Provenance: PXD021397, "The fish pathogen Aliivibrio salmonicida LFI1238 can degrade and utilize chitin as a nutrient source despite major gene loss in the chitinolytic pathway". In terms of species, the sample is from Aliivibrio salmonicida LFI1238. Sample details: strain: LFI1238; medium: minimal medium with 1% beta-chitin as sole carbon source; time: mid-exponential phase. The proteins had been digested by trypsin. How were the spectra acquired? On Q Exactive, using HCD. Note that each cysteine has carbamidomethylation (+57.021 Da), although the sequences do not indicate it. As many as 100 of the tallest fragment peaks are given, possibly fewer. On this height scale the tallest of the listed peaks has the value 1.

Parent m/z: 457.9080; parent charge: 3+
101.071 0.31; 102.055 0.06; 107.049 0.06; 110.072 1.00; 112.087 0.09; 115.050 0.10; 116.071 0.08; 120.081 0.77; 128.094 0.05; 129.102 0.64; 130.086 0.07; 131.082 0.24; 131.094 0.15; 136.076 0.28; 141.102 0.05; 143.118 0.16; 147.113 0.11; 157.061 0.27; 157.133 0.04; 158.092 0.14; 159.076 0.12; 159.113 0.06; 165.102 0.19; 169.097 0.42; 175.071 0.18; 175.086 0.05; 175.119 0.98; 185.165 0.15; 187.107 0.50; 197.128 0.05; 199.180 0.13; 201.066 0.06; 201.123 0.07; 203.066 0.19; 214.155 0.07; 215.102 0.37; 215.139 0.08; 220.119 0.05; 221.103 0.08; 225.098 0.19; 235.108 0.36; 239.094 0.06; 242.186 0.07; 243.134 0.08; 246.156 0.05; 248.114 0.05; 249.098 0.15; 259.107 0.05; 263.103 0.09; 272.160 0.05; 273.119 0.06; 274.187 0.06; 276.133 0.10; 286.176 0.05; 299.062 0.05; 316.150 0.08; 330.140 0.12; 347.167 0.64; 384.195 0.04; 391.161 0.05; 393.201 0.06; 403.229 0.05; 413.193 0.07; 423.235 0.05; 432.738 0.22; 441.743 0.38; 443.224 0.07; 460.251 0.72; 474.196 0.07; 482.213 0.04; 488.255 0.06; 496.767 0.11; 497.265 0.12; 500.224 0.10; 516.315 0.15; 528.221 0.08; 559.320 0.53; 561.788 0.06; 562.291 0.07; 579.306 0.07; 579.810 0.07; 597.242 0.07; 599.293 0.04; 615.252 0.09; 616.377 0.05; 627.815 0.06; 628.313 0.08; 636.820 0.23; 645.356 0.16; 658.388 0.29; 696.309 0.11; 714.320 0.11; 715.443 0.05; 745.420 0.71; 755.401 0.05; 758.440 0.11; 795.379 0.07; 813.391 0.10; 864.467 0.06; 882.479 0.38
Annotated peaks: imm H 110.072; y(1) 175.119; imm F 120.081; y(4) 460.251; y(7) 745.420; y(3) 347.167; y(5) 559.320; a(2) 187.107; y(8) 882.479; y(8)^2 441.743; b(2) 215.102; internal DF-CO 235.108; imm Q 101.071; y(6) 658.388; y(11)^2 636.820; y(8)-H2O^2 432.738; internal HS 225.098; y(1)-NH3 158.092; y(3)-NH3 330.140; y(9)-H2O^2 iso1 497.265; b(6)-H2O 696.309; y(9)-H2O^2 496.767; b(6) 714.320; internal FQ 276.133; internal FQHS 500.224; b(7) 813.391; internal DF 263.103; imm R-NH3 112.087; internal DFQH 528.221; y(11)-NH3^2 628.313; y(10)^2 iso1 579.810; b(7)-H2O 795.379; y(10)^2 579.306; internal FQH 413.193; y(4)-NH3 443.224; y(11)-H2O^2 627.815; y(2)-NH3 273.119; y(8)-H2O 864.467; internal HSVV 423.235; internal SVV 286.176; internal DFQ 391.161; b(11)^2 599.293
Proposed sequence: VDFQHSVVIGDR
Estimated probability: 90%
Molecular formula: C60H94N18O19 | Monoisotopic mass: 1370.6943 Da | Precursor error: +5.8 ppm | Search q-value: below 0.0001 | From protein: Histidine biosynthesis bifunctional protein HisB (hisB, B6EJ90) | Residues: 122-133 | Species: Aliivibrio salmonicida | Stretches of unproven order: F3-Q4, G10-D11
Probable co-eluting peptide: SALEIEVR (2+), giving b(2) 159.076; b(3) 272.160; y(2) 274.187; y(3) 403.229; y(4) 516.315; y(5) 645.356; y(6) 758.440